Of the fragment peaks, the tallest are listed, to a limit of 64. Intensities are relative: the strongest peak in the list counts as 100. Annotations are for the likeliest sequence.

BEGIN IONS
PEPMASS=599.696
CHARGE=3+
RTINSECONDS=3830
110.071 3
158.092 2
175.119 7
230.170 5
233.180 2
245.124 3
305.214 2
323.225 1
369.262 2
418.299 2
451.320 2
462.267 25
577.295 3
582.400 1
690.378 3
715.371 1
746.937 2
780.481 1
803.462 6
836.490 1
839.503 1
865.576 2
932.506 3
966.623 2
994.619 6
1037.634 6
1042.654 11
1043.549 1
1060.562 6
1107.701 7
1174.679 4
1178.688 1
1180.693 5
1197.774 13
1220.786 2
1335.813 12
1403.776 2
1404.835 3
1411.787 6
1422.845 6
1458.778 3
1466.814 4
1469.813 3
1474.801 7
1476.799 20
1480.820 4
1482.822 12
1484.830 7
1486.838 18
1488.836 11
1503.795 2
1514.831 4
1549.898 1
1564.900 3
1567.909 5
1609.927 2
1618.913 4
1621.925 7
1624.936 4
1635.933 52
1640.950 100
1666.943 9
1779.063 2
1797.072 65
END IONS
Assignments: 175.12 y1, 462.27 y4, 577.30 y5, 690.38 y6, 803.46 y7, 932.51 y8, 1060.56 y9, 369.26 b1^2+, 865.58 b2, 994.62 b3, 1107.70 b4, 1220.79 b5, 1335.81 b6, 1422.85 b7, 158.09 y1-NH3, 245.12 y2-NH3, 1404.84 b7-H2O, 966.62 a3, 1797.07 prec, 305.21 cleaved tag
Candidate: [+304.2071]-K[+304.2071]QELIDSISR
ID confidence: 99%
Modified residues: a TMTpro tag on the N-terminus and a TMTpro tag on K1 | Intensity explained: 32% | Bond coverage: 8 of 9 | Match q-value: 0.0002 | Stretches of unproven order: I8-S9

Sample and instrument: The sample analysed here came from Rattus norvegicus. Experimental condition: material: hippocampus; time: young adult (8 weeks old at start); tmt mix: ethanol gavage and water gavage rats; fraction: 9. Digested with trypsin. These spectra were measured on Q Exactive HF.